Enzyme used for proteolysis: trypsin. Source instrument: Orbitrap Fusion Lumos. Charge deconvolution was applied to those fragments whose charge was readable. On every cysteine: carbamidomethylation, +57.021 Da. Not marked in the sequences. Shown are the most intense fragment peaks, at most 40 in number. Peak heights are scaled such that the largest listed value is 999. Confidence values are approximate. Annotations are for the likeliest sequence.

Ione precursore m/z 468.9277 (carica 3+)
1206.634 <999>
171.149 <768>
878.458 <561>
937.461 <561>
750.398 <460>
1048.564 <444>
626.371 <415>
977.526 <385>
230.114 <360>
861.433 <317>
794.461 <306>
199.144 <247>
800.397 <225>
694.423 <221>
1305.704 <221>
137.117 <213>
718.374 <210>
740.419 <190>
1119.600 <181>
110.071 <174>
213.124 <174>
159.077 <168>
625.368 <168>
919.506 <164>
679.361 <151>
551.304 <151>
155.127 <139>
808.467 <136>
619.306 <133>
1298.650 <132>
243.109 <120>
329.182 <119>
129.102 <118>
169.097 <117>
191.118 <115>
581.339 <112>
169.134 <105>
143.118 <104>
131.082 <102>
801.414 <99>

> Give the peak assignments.
110.071 is imm. H, 131.082 is internal-SA-CO, 137.117 is y1-H2O, 155.127 is y1, 159.077 is internal-SA, 171.149 is a2, 199.144 is b2, 230.114 is internal-SAA, 329.182 is internal-VSAA, 551.304 is y5, 679.361 is y6, 750.398 is y7, 861.433 is y8-NH3, 878.458 is y8, 977.526 is y9, 1048.564 is y10, 1119.600 is y11, 1206.634 is y12, 1305.704 is y13

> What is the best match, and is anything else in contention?
VVSAAVQAQHSATK(+8) - 0.99

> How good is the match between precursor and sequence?
Calc. m/z 468.9277, error 0.0 ppm.